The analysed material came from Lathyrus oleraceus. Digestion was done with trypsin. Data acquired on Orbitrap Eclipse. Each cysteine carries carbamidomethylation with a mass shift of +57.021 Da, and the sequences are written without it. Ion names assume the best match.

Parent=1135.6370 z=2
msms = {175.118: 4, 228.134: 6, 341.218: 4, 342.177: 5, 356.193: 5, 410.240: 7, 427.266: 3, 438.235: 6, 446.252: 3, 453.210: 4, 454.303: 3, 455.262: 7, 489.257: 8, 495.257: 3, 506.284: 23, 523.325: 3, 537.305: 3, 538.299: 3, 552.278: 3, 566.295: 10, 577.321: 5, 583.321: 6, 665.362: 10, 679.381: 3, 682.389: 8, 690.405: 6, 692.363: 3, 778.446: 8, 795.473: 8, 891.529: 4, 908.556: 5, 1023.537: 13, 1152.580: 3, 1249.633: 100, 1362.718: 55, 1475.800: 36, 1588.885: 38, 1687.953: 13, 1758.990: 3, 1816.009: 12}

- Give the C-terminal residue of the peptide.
  Arginine (R).

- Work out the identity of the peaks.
  y1 at 175.118, y4 at 506.284, y5 at 577.321, y6 at 690.405, y9 at 1023.537, y10 at 1152.580, y11 at 1249.633, y12 at 1362.718, y13 at 1475.800, y14 at 1588.885, y15 at 1687.953, y16 at 1758.990, y17 at 1816.009, b4 at 356.193, b5 at 455.262, b7 at 583.321, b8 at 682.389, b9 at 795.473, b10 at 908.556, y4-NH3 at 489.257, b5-NH3 at 438.235, b6-NH3 at 495.257, b7-NH3 at 566.295, b8-NH3 at 665.362, b9-NH3 at 778.446, b10-NH3 at 891.529, a5 at 427.266, int. LN at 228.134, int. GAVL at 341.218, int. NVGA at 342.177

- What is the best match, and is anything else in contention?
    GALNVGAVLILPEGFELAPPHR (high)

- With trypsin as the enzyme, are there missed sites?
  The peptide contains none.